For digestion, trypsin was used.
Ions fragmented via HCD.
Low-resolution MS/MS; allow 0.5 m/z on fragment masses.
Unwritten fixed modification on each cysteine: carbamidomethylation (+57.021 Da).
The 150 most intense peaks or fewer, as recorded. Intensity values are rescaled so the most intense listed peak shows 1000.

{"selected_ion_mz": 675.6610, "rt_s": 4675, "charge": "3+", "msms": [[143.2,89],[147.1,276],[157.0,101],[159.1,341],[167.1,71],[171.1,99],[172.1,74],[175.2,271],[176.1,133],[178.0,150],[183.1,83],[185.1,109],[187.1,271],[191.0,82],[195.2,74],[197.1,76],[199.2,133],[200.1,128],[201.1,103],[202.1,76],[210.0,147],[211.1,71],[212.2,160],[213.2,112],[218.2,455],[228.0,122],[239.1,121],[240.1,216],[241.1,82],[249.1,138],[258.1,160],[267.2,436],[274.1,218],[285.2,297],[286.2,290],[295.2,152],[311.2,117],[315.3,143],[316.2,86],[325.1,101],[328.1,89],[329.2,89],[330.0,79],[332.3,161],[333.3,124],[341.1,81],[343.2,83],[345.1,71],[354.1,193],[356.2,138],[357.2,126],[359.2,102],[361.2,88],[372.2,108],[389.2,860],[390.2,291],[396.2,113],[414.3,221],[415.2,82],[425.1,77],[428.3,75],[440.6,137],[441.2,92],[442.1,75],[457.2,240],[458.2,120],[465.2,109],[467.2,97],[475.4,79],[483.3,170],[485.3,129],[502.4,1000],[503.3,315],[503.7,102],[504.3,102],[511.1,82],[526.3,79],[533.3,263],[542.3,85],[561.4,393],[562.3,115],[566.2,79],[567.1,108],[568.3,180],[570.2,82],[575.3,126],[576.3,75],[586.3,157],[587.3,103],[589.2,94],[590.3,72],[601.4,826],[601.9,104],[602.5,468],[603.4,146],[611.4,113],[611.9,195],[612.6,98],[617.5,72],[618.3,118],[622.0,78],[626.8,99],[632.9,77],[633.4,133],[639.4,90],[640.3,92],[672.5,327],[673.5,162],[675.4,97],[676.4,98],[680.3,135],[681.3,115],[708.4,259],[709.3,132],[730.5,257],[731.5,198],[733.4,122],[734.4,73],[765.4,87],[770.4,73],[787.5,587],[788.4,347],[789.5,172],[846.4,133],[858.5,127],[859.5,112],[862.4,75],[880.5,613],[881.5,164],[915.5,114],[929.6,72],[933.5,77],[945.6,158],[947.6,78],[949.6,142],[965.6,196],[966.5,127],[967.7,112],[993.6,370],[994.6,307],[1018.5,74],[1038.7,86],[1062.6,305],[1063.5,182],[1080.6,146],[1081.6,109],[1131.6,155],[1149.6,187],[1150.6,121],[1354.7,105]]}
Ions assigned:
* 147.1 = y1
* 218.2 = y2
* 332.3 = y3
* 389.2 = y4
* 195.2 = y4++
* 502.4 = y5
* 601.4 = y6
* 672.5 = y7
* 787.5 = y8
* 858.5 = y9
* 945.6 = y10
* 295.2 = b2
* 561.4 = b4
* 708.4 = b5
* 765.4 = b6
* 880.5 = b7
* 993.6 = b8
* 1080.6 = b9
* 372.2 = y4-NH3
* 485.3 = y5-NH3
* 770.4 = y8-NH3
* 622.0 = y13-H2O++
* 862.4 = b7-H2O
* 1062.6 = b9-H2O
* 1149.6 = b10-H2O
* 267.2 = a2
* 396.2 = a3
* 390.2 = y4 isotope
* 503.3 = y5 isotope
* 562.3 = b4 isotope
* 673.5 = y7 isotope
* 709.3 = b5 isotope
* 788.4 = y8 isotope
* 881.5 = b7 isotope
* 1063.5 = b9-H2O isotope
* 1081.6 = b9 isotope
* 1150.6 = b10-H2O isotope
Top hit: FFEHFGDLSSADAVLGNAK (confidence 99%)
Chemical formula: C92H133N23O29 | Calculated mass: 2023.9640 Da | Error: -1.4 ppm | Intensity explained: 41% | Bond coverage: 16 of 18 | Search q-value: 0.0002 | Precursor neutral mass: 2023.961 Da